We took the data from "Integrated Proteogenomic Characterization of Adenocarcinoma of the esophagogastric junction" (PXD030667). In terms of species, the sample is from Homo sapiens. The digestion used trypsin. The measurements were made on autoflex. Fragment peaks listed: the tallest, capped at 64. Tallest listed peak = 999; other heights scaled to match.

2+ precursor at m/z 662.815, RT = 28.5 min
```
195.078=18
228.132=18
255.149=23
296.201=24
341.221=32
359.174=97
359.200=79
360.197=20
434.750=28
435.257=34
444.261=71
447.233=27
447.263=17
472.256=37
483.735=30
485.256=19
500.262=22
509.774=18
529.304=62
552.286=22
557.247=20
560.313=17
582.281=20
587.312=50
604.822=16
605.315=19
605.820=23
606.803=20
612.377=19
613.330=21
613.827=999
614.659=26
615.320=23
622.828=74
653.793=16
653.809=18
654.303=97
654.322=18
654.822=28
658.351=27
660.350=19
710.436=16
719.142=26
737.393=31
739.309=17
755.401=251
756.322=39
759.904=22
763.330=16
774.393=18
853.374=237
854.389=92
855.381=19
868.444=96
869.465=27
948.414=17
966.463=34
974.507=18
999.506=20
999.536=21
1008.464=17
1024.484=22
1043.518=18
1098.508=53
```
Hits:
  GGIMLPEKS(+79.97)QGK, 90%
Share of listed intensity explained: 62%
Backbone bonds with an ion: 4 of 11
Source protein: 10 kDa heat shock protein, mitochondrial (HSPE1, P61604)
Protein positions: 29-40
Species: Homo sapiens
Order not fixed by the main ion series: G1-I3, E7-K12
Ions assigned: [(228.13, "b3"), (359.17, "b4"), (434.75, "y8-98^2"), (444.26, "a5"), (472.26, "b5"), (483.74, "y8^2"), (500.26, "y9-98^2"), (529.30, "y5-98"), (613.83, "p-98^2"), (653.81, "p-18^2"), (654.30, "p-17^2"), (658.35, "y6-98"), (739.31, "y6-17"), (755.40, "y7-98"), (756.32, "y6"), (853.37, "y7"), (966.46, "y8"), (999.54, "y9-98")]